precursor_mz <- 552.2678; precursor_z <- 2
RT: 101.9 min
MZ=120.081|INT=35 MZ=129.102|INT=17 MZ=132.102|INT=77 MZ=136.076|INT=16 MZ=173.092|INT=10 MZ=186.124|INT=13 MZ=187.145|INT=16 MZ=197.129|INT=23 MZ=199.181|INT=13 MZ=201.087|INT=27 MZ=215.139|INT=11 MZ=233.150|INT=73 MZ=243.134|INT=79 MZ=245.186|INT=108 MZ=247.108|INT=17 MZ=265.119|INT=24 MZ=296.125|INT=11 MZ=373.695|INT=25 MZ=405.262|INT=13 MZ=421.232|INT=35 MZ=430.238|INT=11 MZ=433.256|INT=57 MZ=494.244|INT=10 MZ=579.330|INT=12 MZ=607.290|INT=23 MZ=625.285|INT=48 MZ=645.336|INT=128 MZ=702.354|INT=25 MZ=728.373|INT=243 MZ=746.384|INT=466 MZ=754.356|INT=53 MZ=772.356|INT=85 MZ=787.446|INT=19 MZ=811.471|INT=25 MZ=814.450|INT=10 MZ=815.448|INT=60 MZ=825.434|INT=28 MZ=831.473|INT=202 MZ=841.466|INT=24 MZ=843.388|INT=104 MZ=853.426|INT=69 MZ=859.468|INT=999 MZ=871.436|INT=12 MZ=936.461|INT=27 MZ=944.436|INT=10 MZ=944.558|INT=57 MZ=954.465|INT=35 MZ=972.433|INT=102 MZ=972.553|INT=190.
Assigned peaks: imm. F (120.081), y1 (132.102), imm. Y (136.076), y2-H2O (243.134), b4 (494.244), b5 (625.285), b6 (772.356), b7 (843.388), a8 (944.436), b8 (972.433)
Peptide call: KYAMMFAEL [99%]
Elemental formula: C51H78N10O13S2; Calculated mass: 1102.5191 Da; Intensity explained: 15%; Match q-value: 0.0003; Organism: Homo sapiens; Residues the ladder does not order: K1-M4
Probably mixed in: RYLPDTLLL, 2+, precursor 552.33. Ions: y2 (245.186), b3 (433.256), b5 (645.336), b6 (746.384), b7 (859.468), b8 (972.553)

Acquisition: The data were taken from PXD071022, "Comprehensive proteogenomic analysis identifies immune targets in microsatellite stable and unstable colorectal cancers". The sample under study is from Homo sapiens. Sample details: material: primary tumor tissue (large intestine); clinical group: colorectal adenocarcinoma; extract: HLA class I peptides (W6/32 immunoprecipitation). Sample preparation did not include digestion with a protease. Spectrometer: Orbitrap Ascend.